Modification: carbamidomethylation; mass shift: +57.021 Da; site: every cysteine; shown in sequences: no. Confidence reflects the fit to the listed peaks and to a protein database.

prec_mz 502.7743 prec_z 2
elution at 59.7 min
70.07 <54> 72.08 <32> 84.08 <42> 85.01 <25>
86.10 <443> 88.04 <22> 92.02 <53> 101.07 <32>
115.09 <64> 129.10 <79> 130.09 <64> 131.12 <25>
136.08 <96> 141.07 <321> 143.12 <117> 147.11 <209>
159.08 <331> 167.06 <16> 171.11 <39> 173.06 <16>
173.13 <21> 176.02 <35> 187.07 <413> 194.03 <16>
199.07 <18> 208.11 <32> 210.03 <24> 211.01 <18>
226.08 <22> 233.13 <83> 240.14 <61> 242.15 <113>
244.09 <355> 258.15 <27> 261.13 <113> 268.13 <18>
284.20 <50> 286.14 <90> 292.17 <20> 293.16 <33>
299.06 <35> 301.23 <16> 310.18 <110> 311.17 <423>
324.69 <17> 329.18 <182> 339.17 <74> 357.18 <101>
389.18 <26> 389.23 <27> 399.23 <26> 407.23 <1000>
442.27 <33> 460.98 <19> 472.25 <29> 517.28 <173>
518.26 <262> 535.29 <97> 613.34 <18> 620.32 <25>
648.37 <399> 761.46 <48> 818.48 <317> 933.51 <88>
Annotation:
* 147.11 = y1+ +K
* 310.18 = y2+ +Y
* 407.23 = y3+ +P
* 535.29 = y4+ +Q
* 648.37 = y5+ +I
* 324.69 = y5++
* 761.46 = y6+ +L
* 818.48 = y7+ +G
* 933.51 = y8+ +D
* 187.07 = b2+ +AD
* 244.09 = b3+ +G
* 357.18 = b4+ +L
* 129.10 = y1-H2O+
* 130.09 = y1-NH3+
* 292.17 = y2-H2O+
* 517.28 = y4-H2O+
* 518.26 = y4-NH3+
* 226.08 = b3-H2O+
* 339.17 = b4-H2O+
* 159.08 = a2+
* 329.18 = a4+
* 143.12 = GL-CO internal
* 171.11 = GL internal
* 173.06 = DG internal
* 233.13 = PY-CO internal
* 242.15 = IQ internal
* 261.13 = PY internal
* 284.20 = GLI internal
* 286.14 = DGL internal
* 399.23 = DGLI internal
* 70.07 = immonium P
* 84.08 = immonium K-NH3
* 86.10 = immonium L/I
* 88.04 = immonium D
* 101.07 = immonium Q
* 136.08 = immonium Y
Proposed peptide: ADGLIQPYK [very high, 99%]
PTMs: none
Molecular formula: C46H73N11O14
Monoisotopic mass: 1003.5338 Da
Precursor error: +0.2 ppm
Explained intensity: 79%
Backbone bonds with an ion: 8 of 8
Observed mass: 1003.534 Da

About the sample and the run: The protein sample was treated with trypsin for digestion. The mass spectrometer was Q Exactive.